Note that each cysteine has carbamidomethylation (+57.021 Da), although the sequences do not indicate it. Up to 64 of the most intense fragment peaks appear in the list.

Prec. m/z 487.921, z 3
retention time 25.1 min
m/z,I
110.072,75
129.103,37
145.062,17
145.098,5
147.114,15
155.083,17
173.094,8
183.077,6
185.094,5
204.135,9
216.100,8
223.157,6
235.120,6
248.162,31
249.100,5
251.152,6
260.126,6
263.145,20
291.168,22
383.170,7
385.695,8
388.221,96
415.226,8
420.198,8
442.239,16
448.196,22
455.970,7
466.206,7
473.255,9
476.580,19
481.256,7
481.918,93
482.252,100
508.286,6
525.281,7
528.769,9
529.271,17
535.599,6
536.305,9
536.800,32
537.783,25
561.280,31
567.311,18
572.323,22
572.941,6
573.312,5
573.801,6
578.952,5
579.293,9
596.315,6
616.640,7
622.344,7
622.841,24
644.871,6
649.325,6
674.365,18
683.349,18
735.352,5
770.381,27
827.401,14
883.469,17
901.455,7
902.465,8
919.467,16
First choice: Q(deam)AQHILSSAHPSGK
Est. probability: 85%
Competing matches: QAQ(deam)HILSSAHPSGK (15%)
The doubt is over which residue is modified.
Mods: deamidation on Q1
Chemical formula: C62H100N20O21
Theoretical neutral mass: 1460.7372 Da
Cleavages seen: 11 of 13
From protein: Protein transport protein Sec31B (SEC31B, Q9NQW1)
Organism: Homo sapiens
Observed mass: 1460.741 Da
Marked peaks for the leading candidate:
110.07  imm H
129.10  y1-H2O
145.06  int SG
147.11  y1
173.09  a2
183.08  b2-H2O
185.09  int PS
204.14  y2
223.16  int HI-CO
235.12  int HP
251.15  int HI
263.15  y5++
291.17  y3
383.17  int SSAH
385.70  y8++
388.22  y4
442.24  y9++
448.20  b4-H2O
466.21  b4
481.92  precursor-H2O+++
482.25  precursor-NH3+++
525.28  y5
528.77  b10-H2O++
561.28  b5-H2O
567.31  y11++
579.29  b5
596.32  y6
649.33  b13-H2O++
674.37  b6-H2O
683.35  y7
770.38  y8
883.47  y9
919.47  b9-H2O

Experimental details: Sample from Homo sapiens. Peptides were generated by digestion with trypsin. Ion dissociation was performed by HCD.